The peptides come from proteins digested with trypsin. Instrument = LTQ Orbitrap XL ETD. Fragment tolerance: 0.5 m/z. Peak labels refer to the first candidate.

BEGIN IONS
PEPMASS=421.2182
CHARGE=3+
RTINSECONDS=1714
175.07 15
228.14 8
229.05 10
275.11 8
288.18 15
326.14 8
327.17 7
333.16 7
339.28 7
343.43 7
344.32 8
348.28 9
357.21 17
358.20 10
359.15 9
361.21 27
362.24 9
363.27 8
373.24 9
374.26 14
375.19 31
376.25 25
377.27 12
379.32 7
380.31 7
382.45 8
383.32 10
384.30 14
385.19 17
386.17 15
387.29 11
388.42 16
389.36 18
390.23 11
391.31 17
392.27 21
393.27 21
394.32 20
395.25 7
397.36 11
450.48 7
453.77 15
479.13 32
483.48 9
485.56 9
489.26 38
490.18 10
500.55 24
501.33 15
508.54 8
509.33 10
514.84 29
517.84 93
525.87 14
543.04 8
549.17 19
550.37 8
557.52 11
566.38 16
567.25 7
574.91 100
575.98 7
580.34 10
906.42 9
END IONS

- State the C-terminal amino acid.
  Arginine, R.

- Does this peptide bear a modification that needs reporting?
  The answer is yes: oxidation on M8.

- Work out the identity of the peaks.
  175.07 = y_1 +R; 288.18 = y_2 +L; 549.17 = y_4 +NM(+15.99); 275.11 = y_4++; 906.42 = y_7 +PME; 453.77 = y_7++; 517.84 = y_8++ +K; 574.91 = y_9++ +N; 228.14 = b_2 +LN; 357.21 = b_6++; 348.28 = b_6-H2O++; 479.13 = b_8-H2O++ or b_8-NH3++; 550.37 = y_4 M+1

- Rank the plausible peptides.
    LNKPMENM(+15.99)LR (prob. 0.98)

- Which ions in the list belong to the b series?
  b2 and b6.

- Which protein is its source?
  60S ribosomal protein L7 (TCDM_01378, V5DR72), residues 119 to 128.

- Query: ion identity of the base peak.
  m/z: 574.91 | Ion: y_9++ | Description: the last 9 residues (NKPMENMLR), charge 2+